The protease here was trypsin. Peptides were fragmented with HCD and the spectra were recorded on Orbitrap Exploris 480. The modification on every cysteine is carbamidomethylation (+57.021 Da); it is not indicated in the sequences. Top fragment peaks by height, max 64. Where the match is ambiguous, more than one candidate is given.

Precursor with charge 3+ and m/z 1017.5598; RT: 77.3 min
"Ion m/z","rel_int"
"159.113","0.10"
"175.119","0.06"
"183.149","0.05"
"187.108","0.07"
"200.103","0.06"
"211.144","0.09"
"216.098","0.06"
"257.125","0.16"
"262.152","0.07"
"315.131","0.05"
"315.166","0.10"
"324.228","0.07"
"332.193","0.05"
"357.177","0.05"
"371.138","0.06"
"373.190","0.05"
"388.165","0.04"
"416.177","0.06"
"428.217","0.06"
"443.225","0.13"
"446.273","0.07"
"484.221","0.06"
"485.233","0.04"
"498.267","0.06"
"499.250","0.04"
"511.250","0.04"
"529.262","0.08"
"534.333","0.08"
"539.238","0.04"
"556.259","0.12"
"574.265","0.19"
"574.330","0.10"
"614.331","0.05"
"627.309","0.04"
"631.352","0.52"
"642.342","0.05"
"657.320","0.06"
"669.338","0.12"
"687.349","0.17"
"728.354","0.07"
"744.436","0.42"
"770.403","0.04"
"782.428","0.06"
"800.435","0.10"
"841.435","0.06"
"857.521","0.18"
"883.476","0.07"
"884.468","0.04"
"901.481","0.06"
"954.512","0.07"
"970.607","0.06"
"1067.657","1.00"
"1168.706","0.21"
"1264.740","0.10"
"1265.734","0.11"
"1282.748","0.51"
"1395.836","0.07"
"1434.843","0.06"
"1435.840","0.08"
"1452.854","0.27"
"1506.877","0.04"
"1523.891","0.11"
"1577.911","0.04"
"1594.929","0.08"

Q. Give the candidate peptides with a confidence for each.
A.
1) SVQQMLLTAQDLQAAGINTPLILGGAALSR, confident, 99%

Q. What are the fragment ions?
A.
159.113	a2
175.119	y1
183.149	int. PL-CO
187.108	b2
200.103	int. AQ
211.144	int. PL
216.098	int. NT
257.125	int. QQ
262.152	y2
315.131	int. AQD
315.166	b3
324.228	int. PLI
357.177	int. QDL
373.190	int. QML
388.165	int. QQM
416.177	int. TAQD
428.217	int. AQDL
443.225	b4
446.273	y4
485.233	int. QDLQ
534.333	y11 2+
556.259	b5-H2O
574.265	b5
574.330	y6
614.331	y7-NH3
631.352	y7
669.338	b6-H2O
687.349	b6
744.436	y8
782.428	b7-H2O
800.435	b7
857.521	y9
883.476	b8-H2O
901.481	b8
954.512	b9-H2O
970.607	y10
1067.657	y11
1168.706	y12
1264.740	y13-H2O
1265.734	y13-H2O isotope
1282.748	y13
1395.836	y14
1434.843	y15-H2O
1435.840	y15-NH3
1452.854	y15
1506.877	y16-NH3
1523.891	y16
1577.911	y17-NH3
1594.929	y17

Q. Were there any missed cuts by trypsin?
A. It has none.